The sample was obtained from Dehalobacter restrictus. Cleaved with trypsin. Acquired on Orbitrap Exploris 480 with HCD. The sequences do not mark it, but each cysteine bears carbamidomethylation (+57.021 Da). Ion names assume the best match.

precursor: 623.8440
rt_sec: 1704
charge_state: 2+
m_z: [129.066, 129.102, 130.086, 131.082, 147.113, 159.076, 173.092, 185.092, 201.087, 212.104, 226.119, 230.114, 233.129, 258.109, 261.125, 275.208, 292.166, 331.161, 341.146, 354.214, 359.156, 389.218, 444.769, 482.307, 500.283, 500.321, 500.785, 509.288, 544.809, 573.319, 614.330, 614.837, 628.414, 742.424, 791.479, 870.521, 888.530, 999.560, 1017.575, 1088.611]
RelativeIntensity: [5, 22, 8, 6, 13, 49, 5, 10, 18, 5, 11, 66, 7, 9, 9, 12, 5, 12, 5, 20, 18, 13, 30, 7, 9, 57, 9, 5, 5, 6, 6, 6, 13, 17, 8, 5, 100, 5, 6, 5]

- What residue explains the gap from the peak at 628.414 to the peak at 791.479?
  Spacing 163.065 -> tyrosine (Y), residue mass 163.063.

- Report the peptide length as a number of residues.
  Peptide length = 11 residues.

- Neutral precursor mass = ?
  It is 1245.673 Da, since (m/z − 1.00728) × 2 gives that value.

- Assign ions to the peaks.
  y1 at 147.113, y2 at 275.208, y4 at 500.321, y5 at 628.414, y6 at 791.479, y7 at 888.530, y7^2 at 444.769, y8 at 1017.575, y8^2 at 509.288, y9 at 1088.611, y9^2 at 544.809, y10^2 at 573.319, b2 at 159.076, b3 at 230.114, b4 at 359.156, y1-18 at 129.102, y1-17 at 130.086, y4-18 at 482.307, y8-18 at 999.560, y8-18^2 at 500.283, b3-18 at 212.104, b4-18 at 341.146, a2 at 131.082, a4 at 331.161, precursor-18^2 at 614.837, GA internal at 129.066, AE-28 internal at 173.092, AE internal at 201.087, PQ internal at 226.119, PY-28 internal at 233.129, GAE internal at 258.109, PY internal at 261.125, YK internal at 292.166, KPQ internal at 354.214, PYK internal at 389.218, PYKPQ internal at 614.330, PYKPQK internal at 742.424, y8-18^2 13C at 500.785

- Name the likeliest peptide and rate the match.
    TGAEPYKPQKK (confidence 0.99)